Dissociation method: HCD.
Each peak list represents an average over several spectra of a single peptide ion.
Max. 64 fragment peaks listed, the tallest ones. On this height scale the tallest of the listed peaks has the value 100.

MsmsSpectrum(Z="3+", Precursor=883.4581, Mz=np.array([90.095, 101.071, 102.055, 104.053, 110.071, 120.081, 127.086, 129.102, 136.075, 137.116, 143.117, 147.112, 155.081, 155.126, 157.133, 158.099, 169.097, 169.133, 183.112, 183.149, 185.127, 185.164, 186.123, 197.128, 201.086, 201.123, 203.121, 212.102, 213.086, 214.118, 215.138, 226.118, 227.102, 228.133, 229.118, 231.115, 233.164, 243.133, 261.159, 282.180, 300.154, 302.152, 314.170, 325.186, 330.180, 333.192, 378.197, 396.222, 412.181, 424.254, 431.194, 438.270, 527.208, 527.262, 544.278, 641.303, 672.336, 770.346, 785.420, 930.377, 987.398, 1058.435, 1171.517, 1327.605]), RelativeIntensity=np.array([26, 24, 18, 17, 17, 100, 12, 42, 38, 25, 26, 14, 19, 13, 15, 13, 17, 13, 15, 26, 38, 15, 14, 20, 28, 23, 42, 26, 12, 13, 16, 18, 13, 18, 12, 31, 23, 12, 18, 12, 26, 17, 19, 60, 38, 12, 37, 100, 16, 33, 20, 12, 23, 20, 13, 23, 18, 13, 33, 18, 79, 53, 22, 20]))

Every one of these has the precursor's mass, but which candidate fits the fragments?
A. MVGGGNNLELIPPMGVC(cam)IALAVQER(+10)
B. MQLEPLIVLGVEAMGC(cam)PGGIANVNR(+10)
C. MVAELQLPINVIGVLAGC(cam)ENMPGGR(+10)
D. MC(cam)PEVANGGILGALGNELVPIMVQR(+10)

C

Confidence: 99%
Matched peaks: 101.071 [imm. Q], 102.055 [imm. E], 104.053 [imm. M], 185.127 [y1+], 203.121 [a2+], 212.102 [internal-PGG], 231.115 [b2+], 300.154 [internal-VAE], 302.152 [b3+], 314.170 [internal-AEL], 325.186 [internal-PIN], 396.222 [y4+], 424.254 [internal-PINV], 431.194 [b4+], 438.270 [internal-LPIN], 527.262 [y5+], 544.278 [b5+], 641.303 [y6+], 672.336 [b6+], 770.346 [y7+], 785.420 [b7+], 930.377 [y8+], 987.398 [y9+], 1058.435 [y10+], 1171.517 [y11+], 1327.605 [y13+]